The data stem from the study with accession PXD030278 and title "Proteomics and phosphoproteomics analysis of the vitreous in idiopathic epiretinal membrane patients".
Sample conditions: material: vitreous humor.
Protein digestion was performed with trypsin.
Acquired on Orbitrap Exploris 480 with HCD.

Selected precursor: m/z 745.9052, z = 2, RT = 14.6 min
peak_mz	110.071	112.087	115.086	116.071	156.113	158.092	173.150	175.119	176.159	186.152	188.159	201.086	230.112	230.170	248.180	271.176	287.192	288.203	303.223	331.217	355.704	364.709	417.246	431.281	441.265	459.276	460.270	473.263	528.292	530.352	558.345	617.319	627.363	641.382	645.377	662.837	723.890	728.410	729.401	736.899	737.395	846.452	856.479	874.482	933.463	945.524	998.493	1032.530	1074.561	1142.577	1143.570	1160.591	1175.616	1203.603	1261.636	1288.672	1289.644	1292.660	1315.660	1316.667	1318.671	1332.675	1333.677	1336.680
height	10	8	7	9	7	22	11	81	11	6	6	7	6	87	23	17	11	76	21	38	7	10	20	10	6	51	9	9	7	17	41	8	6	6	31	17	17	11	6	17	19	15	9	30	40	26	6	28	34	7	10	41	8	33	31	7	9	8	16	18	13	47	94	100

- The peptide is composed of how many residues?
  Number of residues: 11.

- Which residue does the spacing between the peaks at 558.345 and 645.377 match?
  Gap: 87.032 | Match: serine (S) | Residue mass: 87.032

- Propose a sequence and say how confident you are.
  (tmt)-TQVSTQAEQ(deam)LR
Assignment confidence: near certain, 99%

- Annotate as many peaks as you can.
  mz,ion
175.119,y1
288.203,y2
417.246,y3
617.319,y5
933.463,y8
1032.530,y9
1160.591,y10
331.217,b1
459.276,b2
558.345,b3
645.377,b4
874.482,b6
945.524,b7
1074.561,b8
1203.603,b9
158.092,y1-NH3
271.176,y2-NH3
1142.577,y10-H2O
1143.570,y10-NH3
441.265,b2-H2O
627.363,b4-H2O
728.410,b5-H2O
729.401,b5-NH3
856.479,b6-H2O
303.223,a1
431.281,a2
530.352,a3
1175.616,a9
736.899,precursor-H2O 2+
737.395,precursor-NH3 2+
201.086,int. AE
230.112,int. TQ
112.087,imm R-NH3
230.170,tag ion

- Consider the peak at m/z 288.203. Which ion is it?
  The peak at m/z 288.203 belongs to y2, i.e. the last 2 residues (LR), charge 1+.